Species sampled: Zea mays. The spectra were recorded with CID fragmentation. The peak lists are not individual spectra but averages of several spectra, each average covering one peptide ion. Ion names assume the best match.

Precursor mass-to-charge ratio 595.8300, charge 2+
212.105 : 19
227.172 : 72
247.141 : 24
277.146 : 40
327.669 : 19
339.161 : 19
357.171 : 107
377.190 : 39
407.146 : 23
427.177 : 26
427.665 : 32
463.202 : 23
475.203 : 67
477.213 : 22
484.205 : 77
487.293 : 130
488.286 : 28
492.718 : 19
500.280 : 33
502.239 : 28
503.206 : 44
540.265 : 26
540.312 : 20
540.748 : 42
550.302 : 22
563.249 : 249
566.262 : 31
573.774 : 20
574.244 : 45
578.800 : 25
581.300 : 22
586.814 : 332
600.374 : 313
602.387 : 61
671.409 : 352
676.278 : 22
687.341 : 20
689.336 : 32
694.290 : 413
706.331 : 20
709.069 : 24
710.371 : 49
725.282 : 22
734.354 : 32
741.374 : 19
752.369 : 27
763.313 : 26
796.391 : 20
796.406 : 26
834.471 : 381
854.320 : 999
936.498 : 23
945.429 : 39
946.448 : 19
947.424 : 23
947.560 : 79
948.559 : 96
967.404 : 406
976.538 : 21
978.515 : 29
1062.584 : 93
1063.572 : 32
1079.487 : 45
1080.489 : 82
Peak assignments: 487.293 y4 | 600.374 y5 | 671.409 y6 | 834.471 y7 | 947.560 y8 | 1062.584 y9 | 357.171 b3 | 339.161 b3-H2O | 503.206 b4-NH3 | 574.244 b5-NH3 | 586.814 precursor-H2O^2 | 1063.572 y9+i
Best match: QDLYAIIQAR [0.99]
Calculated monoisotopic mass: 1189.6455 Da
Share of listed intensity explained: 35%
Order taken from the database: I7-R10